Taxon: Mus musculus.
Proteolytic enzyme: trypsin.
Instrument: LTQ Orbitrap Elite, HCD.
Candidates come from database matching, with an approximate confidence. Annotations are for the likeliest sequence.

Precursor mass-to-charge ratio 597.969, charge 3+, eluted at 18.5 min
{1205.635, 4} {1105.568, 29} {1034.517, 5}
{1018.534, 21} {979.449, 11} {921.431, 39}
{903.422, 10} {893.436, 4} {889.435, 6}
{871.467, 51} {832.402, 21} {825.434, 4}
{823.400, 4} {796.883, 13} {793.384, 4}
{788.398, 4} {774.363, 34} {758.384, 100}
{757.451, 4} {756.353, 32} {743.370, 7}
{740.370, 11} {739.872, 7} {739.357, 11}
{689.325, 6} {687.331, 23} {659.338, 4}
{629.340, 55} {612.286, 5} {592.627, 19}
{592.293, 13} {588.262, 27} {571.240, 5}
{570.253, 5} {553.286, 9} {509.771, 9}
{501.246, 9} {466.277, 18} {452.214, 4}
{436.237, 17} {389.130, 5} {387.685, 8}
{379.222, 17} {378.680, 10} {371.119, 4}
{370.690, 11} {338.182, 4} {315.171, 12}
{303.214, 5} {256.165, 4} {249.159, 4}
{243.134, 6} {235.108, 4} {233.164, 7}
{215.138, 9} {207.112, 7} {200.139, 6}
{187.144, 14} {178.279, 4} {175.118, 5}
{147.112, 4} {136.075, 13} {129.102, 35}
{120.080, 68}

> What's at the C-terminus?
Lysine, written K.

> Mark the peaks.
120.08 -> imm. F; 129.10 -> y1-18; 136.08 -> imm. Y; 147.11 -> y1; 200.14 -> b2; 207.11 -> internal-SF-28; 215.14 -> internal-LE-28; 235.11 -> internal-SF; 243.13 -> internal-LE; 303.21 -> y2; 370.69 -> y5-18^2; 378.68 -> b8-18^2; 387.69 -> b8^2; 389.13 -> internal-DGSE; 436.24 -> y6^2; 452.21 -> b9-18^2; 466.28 -> y3; 509.77 -> y7^2; 553.29 -> y8^2; 570.25 -> b6-18; 571.24 -> b6-17; 588.26 -> b6; 592.29 -> p-17^3; 592.63 -> p-17^3 isotope; 629.34 -> y4; 659.34 -> a7; 687.33 -> b7; 740.37 -> y5-18; 756.35 -> b8-18; 758.38 -> y5; 774.36 -> b8; 796.88 -> y13^2; 823.40 -> b14^2; 832.40 -> y14^2; 871.47 -> y6; 893.44 -> a9; 903.42 -> b9-18; 921.43 -> b9; 1018.53 -> y7; 1034.52 -> b10; 1105.57 -> y8

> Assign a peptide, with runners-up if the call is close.
KADGSEVSFLEYYRK
Match probability: 99%

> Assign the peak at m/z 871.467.
Identity of m/z 871.467: y6 - the last 6 residues (LEYYRK), charge 1+.

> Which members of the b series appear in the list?
b2, b6, b7, b8, b9, b10 and b14.

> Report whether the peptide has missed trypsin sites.
2 missed, following K1 and R14.

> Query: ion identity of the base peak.
m/z 758.384 is identified as y5, representing the last 5 residues (EYYRK), charge 1+.